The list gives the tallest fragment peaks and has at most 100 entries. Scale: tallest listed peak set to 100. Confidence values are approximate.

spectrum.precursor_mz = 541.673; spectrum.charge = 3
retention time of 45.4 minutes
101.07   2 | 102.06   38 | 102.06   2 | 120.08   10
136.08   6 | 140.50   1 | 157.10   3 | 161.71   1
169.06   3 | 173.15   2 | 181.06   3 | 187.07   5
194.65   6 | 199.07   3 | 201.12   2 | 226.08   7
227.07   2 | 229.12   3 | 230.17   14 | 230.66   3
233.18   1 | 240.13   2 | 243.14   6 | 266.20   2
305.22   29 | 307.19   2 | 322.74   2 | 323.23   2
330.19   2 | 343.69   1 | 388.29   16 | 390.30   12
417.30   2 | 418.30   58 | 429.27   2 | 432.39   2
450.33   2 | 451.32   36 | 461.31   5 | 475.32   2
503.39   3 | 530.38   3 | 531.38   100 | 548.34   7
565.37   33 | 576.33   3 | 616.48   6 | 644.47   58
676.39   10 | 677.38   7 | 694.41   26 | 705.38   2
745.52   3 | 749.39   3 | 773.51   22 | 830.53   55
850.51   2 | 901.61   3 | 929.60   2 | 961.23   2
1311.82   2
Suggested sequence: [+304.2071]-LLLEGVENK[+304.2071]
Posterior probability: 99%
Could also be: -
Chemical formula: C61[13C]14H129N13[15N]4O21; Share of listed intensity explained: 81%; Protein: Long-chain-fatty-acid--CoA ligase 1 (Acsl1, P41216); Order not fixed by the main ion series: none
Fragment matches: [(531.38, "b2"), (644.47, "b3"), (418.30, "b1"), (830.53, "b5"), (102.06, "imm(E)"), (451.32, "y1"), (565.37, "y2"), (305.22, "tag ion"), (694.41, "y3"), (773.51, "b4"), (390.30, "a1"), (676.39, "y3-H2O"), (548.34, "y2-NH3"), (677.38, "y3-NH3"), (243.14, "internal LE"), (616.48, "a3"), (187.07, "internal EG"), (503.39, "a2"), (157.10, "internal GV"), (745.52, "a4"), (901.61, "a6"), (229.12, "internal VE"), (169.06, "internal EG-H2O"), (850.51, "y5"), (929.60, "b6"), (201.12, "internal VE-CO")]

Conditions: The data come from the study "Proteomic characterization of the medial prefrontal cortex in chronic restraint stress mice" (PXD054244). Organism: Mus musculus. Sample conditions: material: medial prefrontal cortex. Cleaved with trypsin. Measurements were performed with Orbitrap Fusion Lumos as the instrument.